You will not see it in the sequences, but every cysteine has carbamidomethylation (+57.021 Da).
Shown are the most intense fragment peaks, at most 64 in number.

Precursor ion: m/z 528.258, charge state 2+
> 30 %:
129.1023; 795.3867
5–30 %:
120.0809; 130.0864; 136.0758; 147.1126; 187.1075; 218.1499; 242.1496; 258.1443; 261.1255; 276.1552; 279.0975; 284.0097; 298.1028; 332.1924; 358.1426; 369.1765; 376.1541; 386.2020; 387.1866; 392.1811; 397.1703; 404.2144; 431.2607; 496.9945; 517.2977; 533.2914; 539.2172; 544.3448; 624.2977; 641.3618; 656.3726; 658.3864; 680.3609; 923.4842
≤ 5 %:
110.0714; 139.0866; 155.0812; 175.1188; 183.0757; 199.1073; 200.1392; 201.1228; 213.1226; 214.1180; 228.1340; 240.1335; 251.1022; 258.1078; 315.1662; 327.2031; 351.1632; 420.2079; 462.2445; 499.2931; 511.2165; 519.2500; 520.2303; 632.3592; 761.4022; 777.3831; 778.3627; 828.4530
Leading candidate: MEN(deam)YLKEK
Certainty: toss-up
Runners-up: MENYLKEK at M+1, long shot
Annotated peaks under the best match: 147.1126 is y1+ | 276.1552 is y2+ | 129.1023 is y1-H2O+ | 130.0864 is y1-NH3+ | 258.1443 is y2-H2O+ | 332.1924 is y5-NH3++ | 519.2500 is precursor-H2O++ | 136.0758 is immonium Y

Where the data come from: Organism(s): Homo sapiens. Proteins were subjected to digestion with trypsin. Fragmentation method: HCD.